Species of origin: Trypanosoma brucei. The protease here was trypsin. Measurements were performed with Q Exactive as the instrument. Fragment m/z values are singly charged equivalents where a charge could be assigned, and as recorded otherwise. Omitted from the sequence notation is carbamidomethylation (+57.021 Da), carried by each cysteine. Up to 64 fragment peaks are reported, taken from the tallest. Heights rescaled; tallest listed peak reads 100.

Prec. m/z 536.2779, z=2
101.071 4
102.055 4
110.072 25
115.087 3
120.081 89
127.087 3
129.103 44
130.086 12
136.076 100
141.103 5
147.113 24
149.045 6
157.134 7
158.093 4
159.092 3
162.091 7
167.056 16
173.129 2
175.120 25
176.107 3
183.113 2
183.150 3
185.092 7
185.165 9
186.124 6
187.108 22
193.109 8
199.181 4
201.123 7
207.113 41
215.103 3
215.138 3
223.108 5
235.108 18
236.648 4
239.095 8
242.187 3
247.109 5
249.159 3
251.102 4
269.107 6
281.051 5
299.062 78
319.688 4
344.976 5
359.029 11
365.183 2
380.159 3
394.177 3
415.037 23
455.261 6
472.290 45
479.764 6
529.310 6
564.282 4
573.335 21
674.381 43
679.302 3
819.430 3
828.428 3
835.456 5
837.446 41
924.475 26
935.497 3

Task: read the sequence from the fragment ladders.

A precursor at m/z 536.2779 with charge 2+ means a neutral mass of 1070.541 Da.

We read the y series from the C-terminus, starting from water plus a proton (19.018):
y1 175.120: +156.102 = R
y(n) 472.290: +297.170 = unidentified residues
y(n) 573.335: +101.045 = T
y(n) 674.381: +101.046 = T
y(n) 837.446: +163.065 = Y
y(n) 924.475: +87.029 = S
The whole peptide (MH+) lies 147.07 above the last y ion, matching F

That gives FSYTT<297.170>R; these steps do not settle the rest.

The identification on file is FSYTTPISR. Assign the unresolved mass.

PIS weighs 297.169, for the gap of 297.170.
Whole peptide: calculated 1070.540 Da, measured 1070.541.

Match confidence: very strong
Explained peaks:
175.12,y1
472.29,y4
236.65,y4^2
573.34,y5
674.38,y6
837.45,y7
924.48,y8
235.11,b2
158.09,y1-17
455.26,y4-17
819.43,y7-18
380.16,b3-18
679.30,b6-18
207.11,a2
173.13,int(IS-28)
183.11,int(IS-18)
201.12,int(IS)
223.11,int(SY-28)
251.10,int(SY)
120.08,immonium F
136.08,immonium Y